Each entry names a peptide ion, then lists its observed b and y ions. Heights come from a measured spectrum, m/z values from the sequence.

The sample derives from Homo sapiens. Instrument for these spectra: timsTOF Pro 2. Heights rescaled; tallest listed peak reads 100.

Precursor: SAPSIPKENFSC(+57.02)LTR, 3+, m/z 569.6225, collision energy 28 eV
256.129 31 b3
343.161 32 b4
549.281 55 y4
577.785 47 y9^2
626.311 100 y10^2
636.313 67 y5
682.853 41 y11^2
726.369 51 y12^2
774.896 64 y13^2
783.382 42 y6
897.425 70 y7
1026.467 50 y8
1251.615 21 y10

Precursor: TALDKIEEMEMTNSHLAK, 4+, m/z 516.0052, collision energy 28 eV
331.234 27 y3
385.711 48 y7^2
401.203 45 b4
451.232 78 y8^2
468.293 26 y4
515.753 35 y9^2
555.325 56 y5
580.779 20 b10^2
642.382 17 b6
646.299 15 b11^2
669.368 27 y6
766.858 35 y13^2
770.416 100 y7
771.425 34 b7
900.467 27 b8
901.456 71 y8
1030.499 43 y9
1161.539 29 y10
1291.591 32 b11
1419.624 13 y12

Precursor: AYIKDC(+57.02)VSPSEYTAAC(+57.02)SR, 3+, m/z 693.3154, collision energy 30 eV
422.182 97 y3
564.256 100 y5
571.251 30 y10^2
625.790 58 b11^2
665.304 63 y6
793.364 82 b14^2
828.367 66 y7
850.413 68 b7
937.445 71 b8
957.409 52 y8
1044.442 96 y9
1141.494 46 y10

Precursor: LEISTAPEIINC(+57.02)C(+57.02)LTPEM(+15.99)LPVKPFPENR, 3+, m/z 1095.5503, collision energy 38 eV
243.134 39 b2
356.218 38 b3
443.250 36 b4
544.298 43 b5
615.335 37 b6
759.378 17 y6
785.408 45 y13^2
835.932 43 y14^2
892.474 44 y15^2
954.514 25 b9
972.490 31 y16^2
1067.598 43 b10
1083.595 36 y9
1109.526 25 y18^2
1166.068 49 y19^2
1287.132 18 y21^2
1335.658 100 y22^2
1371.177 12 y23^2
1421.700 45 y24^2

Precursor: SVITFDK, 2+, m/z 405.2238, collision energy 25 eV
262.140 27 y2
409.208 66 y3
510.256 90 y4
623.340 100 y5
722.408 8 y6

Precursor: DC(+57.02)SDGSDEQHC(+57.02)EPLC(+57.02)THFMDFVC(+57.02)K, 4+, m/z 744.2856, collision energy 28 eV
276.065 61 b2
307.143 96 y2
363.097 75 b3
478.124 67 b4
535.145 60 b5
553.280 70 y4
622.177 92 b6
777.849 59 y12^2
799.348 13 y6
866.247 72 b8
922.385 100 y14^2
990.915 82 y15^2

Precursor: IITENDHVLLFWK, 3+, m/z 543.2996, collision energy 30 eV
333.192 99 y2
480.261 44 y3
586.317 57 y9^2
593.345 49 y4
650.838 83 y10^2
701.362 100 y11^2
706.429 76 y5
757.904 97 y12^2
805.497 54 y6
922.463 55 b8
942.556 58 y7
1035.547 82 b9
1057.583 40 y8
1171.626 33 y9

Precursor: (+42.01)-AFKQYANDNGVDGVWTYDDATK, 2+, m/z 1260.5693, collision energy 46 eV
248.160 33 y2
319.198 48 y3
389.218 42 b3
434.225 73 y4
517.277 41 b4
549.251 42 y5
680.340 35 b5
712.315 35 y6
751.377 67 b6
813.362 80 y7
865.420 36 b7
980.447 27 b8
999.442 100 y8
1094.490 18 b9
1151.512 47 b10
1155.532 51 y10
1250.580 21 b11
1270.559 27 y11
1365.607 40 b12
1369.627 29 y12
1422.628 18 b13
1426.649 36 y13
1521.697 28 b14

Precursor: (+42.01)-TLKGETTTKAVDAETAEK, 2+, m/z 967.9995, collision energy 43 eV
276.155 100 y2
385.245 58 b3
448.240 59 y4
648.320 64 y6
763.347 68 y7
862.415 69 y8
933.452 30 y9
1002.547 60 b9
1162.595 42 y11
1172.652 9 b11
1263.643 46 y12
1287.679 50 b12
1487.759 25 b14

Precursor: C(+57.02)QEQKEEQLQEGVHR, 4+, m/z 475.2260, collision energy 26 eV
234.638 8 y4^2
289.096 15 b2
299.159 7 y5^2
312.178 41 y2
363.188 12 y6^2
402.171 6 b6^2
411.246 9 y3
418.139 17 b3
419.730 16 y7^2
466.693 13 b7^2
468.268 100 y4
483.759 4 y8^2
530.722 20 b8^2
546.198 15 b4
548.281 6 y9^2
587.264 5 b9^2
597.310 94 y5
612.802 7 y10^2
674.293 5 b5
676.849 4 y11^2
715.814 4 b11^2
725.369 63 y6
740.879 7 y12^2
803.335 12 b6
805.400 3 y13^2
838.453 11 y7
869.429 2 y14^2
932.378 17 b7
966.512 2 y8
1060.436 6 b8
1095.554 3 y9
1173.521 3 b9
1224.597 5 y10
1487.643 2 b12

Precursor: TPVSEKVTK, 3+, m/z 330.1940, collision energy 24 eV
248.160 77 y2
347.229 64 y3
385.208 48 b4
444.263 56 y8^2
475.324 79 y4
604.366 28 y5
642.346 32 b6
691.398 100 y6
790.467 23 y7

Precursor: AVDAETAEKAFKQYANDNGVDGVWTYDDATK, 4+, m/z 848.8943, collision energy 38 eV
248.160 9 y2
286.140 10 b3
319.198 2 y3
357.177 9 b4
434.225 13 y4
458.225 4 b9^2
486.219 7 b5
500.225 21 y8^2
549.251 20 y5
578.269 12 y10^2
587.267 13 b6
631.325 11 b12^2
658.304 2 b7
695.354 14 b13^2
712.315 67 y6
787.347 11 b8
812.404 8 b15^2
813.362 100 y7
828.363 6 y15^2
869.426 9 b16^2
915.442 5 b9
926.939 8 b17^2
983.961 17 b18^2
986.479 5 b10
999.442 52 y8
1002.435 5 y18^2
1012.471 14 b19^2
1062.006 6 b20^2
1098.510 7 y9
1119.519 17 b21^2
1133.547 9 b11
1148.030 19 b22^2
1155.532 9 y10
1197.564 11 b23^2
1239.564 13 y22^2
1261.642 3 b12
1270.559 11 y11
1389.701 3 b13
1426.649 5 y13
1540.691 7 y14
1552.764 8 b14
1623.729 8 b30^2
1623.801 5 b15

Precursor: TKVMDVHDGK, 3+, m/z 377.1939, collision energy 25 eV
228.614 74 y4^2
288.147 40 b5^2
319.161 100 y3
329.218 63 b3
335.661 50 y6^2
401.182 68 y7^2
450.716 69 y8^2
456.220 52 y4
460.259 57 b4
555.289 6 y5
575.286 39 b5
670.315 93 y6
801.356 72 y7
900.424 30 y8

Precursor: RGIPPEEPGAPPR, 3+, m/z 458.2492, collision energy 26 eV
272.172 18 y2
327.214 58 b3
369.224 44 y3
424.267 34 b4
426.714 100 y8^2
440.262 37 y4
497.283 44 y5
594.336 46 y6
650.362 44 b6
723.378 30 y7
779.405 49 b7